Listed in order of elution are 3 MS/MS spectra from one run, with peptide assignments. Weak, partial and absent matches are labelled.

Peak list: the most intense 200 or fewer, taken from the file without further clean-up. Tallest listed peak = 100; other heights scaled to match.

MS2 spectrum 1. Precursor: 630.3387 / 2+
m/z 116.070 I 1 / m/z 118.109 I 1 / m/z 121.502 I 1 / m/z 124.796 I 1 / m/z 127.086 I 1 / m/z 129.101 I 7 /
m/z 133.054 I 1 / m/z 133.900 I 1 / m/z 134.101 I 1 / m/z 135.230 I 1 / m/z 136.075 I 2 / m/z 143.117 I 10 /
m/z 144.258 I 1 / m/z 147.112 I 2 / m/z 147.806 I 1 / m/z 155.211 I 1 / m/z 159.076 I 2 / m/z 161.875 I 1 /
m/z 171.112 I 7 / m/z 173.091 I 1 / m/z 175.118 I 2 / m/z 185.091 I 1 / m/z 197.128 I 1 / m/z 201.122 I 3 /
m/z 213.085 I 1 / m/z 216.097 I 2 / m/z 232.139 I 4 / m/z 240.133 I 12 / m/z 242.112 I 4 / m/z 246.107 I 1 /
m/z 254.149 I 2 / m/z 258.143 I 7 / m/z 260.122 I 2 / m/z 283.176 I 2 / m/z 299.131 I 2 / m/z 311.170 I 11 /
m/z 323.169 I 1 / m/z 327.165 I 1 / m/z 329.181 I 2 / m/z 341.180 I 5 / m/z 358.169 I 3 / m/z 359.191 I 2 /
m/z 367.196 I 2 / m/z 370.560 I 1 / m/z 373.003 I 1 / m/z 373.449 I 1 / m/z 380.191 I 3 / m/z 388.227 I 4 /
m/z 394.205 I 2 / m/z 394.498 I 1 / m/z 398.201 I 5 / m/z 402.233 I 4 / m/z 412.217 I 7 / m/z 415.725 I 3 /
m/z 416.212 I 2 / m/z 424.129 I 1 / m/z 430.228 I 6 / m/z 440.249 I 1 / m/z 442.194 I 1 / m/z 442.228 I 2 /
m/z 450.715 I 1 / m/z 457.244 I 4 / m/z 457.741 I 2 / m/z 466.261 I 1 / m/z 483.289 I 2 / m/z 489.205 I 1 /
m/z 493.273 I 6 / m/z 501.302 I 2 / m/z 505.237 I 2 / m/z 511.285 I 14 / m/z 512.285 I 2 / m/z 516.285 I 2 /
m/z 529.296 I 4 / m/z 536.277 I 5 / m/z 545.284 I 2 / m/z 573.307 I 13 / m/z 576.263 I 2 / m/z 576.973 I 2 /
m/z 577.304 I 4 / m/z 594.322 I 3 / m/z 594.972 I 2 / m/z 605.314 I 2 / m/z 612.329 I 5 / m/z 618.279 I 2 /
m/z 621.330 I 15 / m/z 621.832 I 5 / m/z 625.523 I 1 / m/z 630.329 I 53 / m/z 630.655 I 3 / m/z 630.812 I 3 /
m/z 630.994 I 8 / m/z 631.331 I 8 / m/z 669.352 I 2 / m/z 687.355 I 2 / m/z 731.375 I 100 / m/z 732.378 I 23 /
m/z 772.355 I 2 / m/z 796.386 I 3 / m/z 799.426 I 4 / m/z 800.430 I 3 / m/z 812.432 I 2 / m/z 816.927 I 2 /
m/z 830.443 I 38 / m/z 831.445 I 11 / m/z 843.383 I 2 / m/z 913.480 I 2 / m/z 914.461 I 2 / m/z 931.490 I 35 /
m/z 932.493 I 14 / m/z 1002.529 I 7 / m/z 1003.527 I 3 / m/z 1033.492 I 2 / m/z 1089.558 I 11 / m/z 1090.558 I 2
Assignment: GLSATVTGGQK[Formyl]GR
Est. probability: 90%
Modified residues: formylation on K11; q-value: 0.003; Organism: Homo sapiens
Annotation:
y1: 175.118
y2: 232.139
y3: 388.227
y4: 516.285
y5: 573.307
y7: 731.375
y8: 830.443
y8++: 415.725
y9: 931.490
y10: 1002.529
y11: 1089.558
y11++: 545.284
b2: 171.112
b3: 258.143
b4: 329.181
b5: 430.228
b6: 529.296
y8-H2O: 812.432
y9-H2O: 913.480
y9-NH3: 914.461
y9-H2O++: 457.244
y11-H2O++: 536.277
b3-H2O: 240.133
b4-H2O: 311.170
b5-H2O: 412.217
b6-H2O: 511.285
b7-H2O: 612.329
b8-H2O: 669.352
a2: 143.117
a5: 402.233
a6: 501.302
prec-H2O++: 621.330
SA internal: 159.076
AT internal: 173.091
LS internal: 201.122
TGG internal: 216.097
SAT-H2O internal: 242.112
SAT internal: 260.122
SATV internal: 359.191
b6-H2O iso1: 512.285
prec-H2O++ iso1: 621.832
y7 iso1: 732.378
y8 iso1: 831.445
y9 iso1: 932.493
y10 iso1: 1003.527
y11 iso1: 1090.558

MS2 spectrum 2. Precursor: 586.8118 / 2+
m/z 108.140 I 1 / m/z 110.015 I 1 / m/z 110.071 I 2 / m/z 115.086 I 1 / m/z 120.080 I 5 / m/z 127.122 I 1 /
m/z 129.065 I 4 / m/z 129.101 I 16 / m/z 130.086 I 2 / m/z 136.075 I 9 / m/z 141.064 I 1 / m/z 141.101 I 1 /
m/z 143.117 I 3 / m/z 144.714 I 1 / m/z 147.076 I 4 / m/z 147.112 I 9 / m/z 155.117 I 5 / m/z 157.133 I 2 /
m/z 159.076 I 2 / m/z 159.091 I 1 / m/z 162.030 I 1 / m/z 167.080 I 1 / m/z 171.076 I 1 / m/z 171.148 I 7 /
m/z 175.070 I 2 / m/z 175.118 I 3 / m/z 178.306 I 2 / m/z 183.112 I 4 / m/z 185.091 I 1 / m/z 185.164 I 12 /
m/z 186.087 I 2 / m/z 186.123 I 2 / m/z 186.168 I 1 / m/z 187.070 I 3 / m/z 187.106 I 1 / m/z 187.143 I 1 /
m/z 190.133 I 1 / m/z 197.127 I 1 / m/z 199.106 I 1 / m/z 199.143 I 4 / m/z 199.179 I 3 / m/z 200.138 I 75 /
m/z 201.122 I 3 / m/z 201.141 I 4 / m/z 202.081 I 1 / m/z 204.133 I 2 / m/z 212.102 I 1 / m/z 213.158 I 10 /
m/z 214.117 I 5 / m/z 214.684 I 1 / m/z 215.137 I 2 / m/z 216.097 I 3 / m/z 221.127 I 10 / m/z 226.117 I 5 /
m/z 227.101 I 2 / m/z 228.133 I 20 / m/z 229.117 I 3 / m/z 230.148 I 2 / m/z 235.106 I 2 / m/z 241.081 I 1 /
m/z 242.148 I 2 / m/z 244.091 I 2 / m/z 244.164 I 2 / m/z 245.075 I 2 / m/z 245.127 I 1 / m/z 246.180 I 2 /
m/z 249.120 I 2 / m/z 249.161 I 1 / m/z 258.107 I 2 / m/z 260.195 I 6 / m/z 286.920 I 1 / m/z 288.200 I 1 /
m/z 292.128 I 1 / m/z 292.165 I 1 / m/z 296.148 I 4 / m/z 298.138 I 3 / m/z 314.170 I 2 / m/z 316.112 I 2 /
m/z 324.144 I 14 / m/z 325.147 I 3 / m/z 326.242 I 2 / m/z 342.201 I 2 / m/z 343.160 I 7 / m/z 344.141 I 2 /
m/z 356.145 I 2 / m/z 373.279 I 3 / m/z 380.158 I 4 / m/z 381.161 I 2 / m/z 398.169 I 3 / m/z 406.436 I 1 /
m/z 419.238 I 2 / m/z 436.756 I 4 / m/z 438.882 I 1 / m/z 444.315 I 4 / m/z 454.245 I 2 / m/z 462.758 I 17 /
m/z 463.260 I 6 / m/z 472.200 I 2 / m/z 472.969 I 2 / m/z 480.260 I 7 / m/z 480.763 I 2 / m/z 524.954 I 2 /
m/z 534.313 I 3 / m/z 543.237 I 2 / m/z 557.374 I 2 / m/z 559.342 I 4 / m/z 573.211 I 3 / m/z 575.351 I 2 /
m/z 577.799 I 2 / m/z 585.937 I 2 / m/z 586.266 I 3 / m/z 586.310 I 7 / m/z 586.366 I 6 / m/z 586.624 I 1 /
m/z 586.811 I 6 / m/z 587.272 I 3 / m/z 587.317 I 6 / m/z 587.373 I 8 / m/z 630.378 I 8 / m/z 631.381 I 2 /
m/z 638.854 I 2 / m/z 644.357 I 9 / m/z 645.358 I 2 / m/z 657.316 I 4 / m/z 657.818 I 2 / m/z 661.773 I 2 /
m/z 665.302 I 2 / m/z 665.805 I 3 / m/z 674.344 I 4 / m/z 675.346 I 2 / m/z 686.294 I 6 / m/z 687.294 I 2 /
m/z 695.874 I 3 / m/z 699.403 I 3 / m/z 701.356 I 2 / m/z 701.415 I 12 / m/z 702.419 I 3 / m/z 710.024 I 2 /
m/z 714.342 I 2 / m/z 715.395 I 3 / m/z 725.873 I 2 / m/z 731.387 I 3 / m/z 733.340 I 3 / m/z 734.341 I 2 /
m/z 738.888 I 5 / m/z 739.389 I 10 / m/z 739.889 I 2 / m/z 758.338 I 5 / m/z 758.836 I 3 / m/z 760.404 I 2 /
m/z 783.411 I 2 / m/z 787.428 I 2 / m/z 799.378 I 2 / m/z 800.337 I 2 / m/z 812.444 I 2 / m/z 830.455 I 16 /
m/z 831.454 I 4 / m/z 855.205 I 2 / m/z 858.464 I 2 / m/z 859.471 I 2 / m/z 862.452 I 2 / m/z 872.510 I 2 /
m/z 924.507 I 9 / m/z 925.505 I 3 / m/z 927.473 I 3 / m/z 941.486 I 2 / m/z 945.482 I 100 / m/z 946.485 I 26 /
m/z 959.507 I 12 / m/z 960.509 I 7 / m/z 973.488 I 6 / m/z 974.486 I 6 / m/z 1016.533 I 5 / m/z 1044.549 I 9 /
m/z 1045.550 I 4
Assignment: [Carbamidomethyl]-AVDEAADALLK
Est. probability: 75%
Annotation:
y1: 147.112
y2: 260.195
y3: 373.279
y4: 444.315
y5: 559.342
y6: 630.378
y7: 701.415
y8: 830.455
y9: 945.482
y10: 1044.549
b1: 129.065
b2: 228.133
b3: 343.160
b4: 472.200
b5: 543.237
b8: 800.337
y1-H2O: 129.101
y1-NH3: 130.086
y8-H2O: 812.444
y9-H2O: 927.473
a2: 200.138
prec-H2O++: 577.799
prec++: 586.811
AD-CO internal: 159.076
AD internal: 187.070
DE internal: 245.075
AAD internal: 258.107
DEA internal: 316.112
VDE internal: 344.141
a2 iso1: 201.141
prec++ iso1: 587.317
y6 iso1: 631.381
y7 iso1: 702.419
y8 iso1: 831.454
y9 iso1: 946.485
y10 iso1: 1045.550

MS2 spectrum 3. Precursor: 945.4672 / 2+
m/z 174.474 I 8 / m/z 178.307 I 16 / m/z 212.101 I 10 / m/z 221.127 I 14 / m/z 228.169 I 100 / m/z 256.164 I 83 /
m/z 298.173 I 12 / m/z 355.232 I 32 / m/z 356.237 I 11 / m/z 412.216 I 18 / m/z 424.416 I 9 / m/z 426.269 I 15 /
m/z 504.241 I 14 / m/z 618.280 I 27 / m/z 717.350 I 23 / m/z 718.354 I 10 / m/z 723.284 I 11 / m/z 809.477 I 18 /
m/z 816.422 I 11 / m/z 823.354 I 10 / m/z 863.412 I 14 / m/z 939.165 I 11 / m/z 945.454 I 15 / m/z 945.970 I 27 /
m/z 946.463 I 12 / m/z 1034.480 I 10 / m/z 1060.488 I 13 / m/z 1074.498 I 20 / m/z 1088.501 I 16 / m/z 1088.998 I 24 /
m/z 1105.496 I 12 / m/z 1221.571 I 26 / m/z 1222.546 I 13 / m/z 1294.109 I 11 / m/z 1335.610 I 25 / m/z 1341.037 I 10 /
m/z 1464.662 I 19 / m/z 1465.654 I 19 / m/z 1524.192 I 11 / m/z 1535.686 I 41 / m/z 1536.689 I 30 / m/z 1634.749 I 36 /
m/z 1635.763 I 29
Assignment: [Carbamidomethyl]-VVVAENFDEIVNNENK
Est. probability: 65%
Annotation:
y4: 504.241
y5: 618.280
y6: 717.350
y9: 1074.498
y10: 1221.571
y11: 1335.610
y12: 1464.662
y13: 1535.686
y14: 1634.749
b2: 256.164
b3: 355.232
b4: 426.269
b7: 816.422
b9: 1060.488
a2: 228.169
prec++: 945.454
b3 iso1: 356.237
y6 iso1: 718.354
y12 iso1: 1465.654
y13 iso1: 1536.689
y14 iso1: 1635.763

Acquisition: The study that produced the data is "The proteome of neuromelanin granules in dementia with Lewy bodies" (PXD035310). Taxon: Homo sapiens. Exploratory study of the proteome of neuromelanin granules and the surrounding substantia nigra tissue, isolated by laser microdissection from post-mortem brains of dementia with Lewy bodies cases and healthy controls. Global label-free data-dependent proteomics was validated by targeted parallel reaction monitoring. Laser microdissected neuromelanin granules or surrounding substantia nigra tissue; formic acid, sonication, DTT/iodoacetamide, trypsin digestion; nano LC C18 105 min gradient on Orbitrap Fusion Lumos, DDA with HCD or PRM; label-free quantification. Protease for the digest: trypsin. Note that the data were acquired on Orbitrap Fusion Lumos with HCD fragmentation.